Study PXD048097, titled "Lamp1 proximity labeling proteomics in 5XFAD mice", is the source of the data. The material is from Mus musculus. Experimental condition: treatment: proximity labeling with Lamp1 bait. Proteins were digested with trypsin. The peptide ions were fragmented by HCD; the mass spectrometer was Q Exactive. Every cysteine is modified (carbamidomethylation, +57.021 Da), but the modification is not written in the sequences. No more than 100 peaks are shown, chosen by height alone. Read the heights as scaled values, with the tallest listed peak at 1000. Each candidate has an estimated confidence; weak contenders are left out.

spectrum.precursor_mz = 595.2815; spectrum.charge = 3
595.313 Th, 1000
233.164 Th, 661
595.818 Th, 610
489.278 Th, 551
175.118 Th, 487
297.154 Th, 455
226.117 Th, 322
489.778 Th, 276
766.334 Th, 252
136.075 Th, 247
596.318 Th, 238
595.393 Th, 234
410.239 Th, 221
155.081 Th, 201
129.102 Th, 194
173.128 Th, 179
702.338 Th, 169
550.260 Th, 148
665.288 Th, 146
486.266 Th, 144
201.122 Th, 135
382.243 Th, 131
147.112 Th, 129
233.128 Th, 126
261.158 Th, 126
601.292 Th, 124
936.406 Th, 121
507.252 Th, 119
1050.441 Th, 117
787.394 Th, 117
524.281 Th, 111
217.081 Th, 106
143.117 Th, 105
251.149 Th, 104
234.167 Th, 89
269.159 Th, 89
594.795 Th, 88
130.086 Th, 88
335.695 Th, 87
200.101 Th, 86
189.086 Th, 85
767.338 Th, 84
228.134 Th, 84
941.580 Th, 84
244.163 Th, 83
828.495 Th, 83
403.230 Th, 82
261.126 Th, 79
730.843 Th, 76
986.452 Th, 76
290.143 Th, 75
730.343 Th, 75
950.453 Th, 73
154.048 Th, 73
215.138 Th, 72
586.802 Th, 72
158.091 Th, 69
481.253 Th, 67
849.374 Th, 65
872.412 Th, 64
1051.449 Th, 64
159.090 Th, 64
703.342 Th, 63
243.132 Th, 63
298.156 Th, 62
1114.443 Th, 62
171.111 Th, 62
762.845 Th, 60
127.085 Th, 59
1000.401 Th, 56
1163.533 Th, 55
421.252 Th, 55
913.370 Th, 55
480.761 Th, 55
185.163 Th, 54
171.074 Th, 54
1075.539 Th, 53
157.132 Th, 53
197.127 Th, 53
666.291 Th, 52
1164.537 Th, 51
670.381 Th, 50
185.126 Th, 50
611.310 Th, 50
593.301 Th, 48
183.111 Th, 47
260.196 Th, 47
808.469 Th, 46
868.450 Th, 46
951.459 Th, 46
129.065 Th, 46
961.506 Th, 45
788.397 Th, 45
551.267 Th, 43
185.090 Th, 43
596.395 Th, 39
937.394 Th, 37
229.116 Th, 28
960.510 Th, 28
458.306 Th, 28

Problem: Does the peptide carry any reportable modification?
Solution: Yes, the following: oxidation on M10 and oxidation on M13.

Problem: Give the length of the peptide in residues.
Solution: Number of residues: 16.

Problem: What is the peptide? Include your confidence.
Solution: FIPGAALNSM(ox)TDM(ox)LDR [0.99]

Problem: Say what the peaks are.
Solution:
- y1-NH3, 158.09
- y1, 175.12
- int(GAA), 200.10
- int(PGA), 226.12
- a2, 233.16
- a2 iso1, 234.17
- b2, 261.16
- y2, 290.14
- int(PGAA), 297.15
- int(PGAA) iso1, 298.16
- y3, 403.23
- int(PGAAL), 410.24
- b5, 486.27
- int(PGAALN), 524.28
- y4, 550.26
- y4 iso1, 551.27
- y5-CH4SO, 601.29
- y5, 665.29
- y5 iso1, 666.29
- b7, 670.38
- y6-CH4SO, 702.34
- y6-CH4SO iso1, 703.34
- y6, 766.33
- y6 iso1, 767.34
- y7-CH4SO, 849.37
- y7, 913.37
- y8-CH4SO, 936.41
- y8, 1000.40
- y9-CH4SO, 1050.44
- y9-CH4SO iso1, 1051.45
- y9, 1114.44
- y10-CH4SO, 1163.53
- y10-CH4SO iso1, 1164.54

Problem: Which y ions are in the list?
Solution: y1, y2, y3, y4, y5, y6, y7, y8 and y9.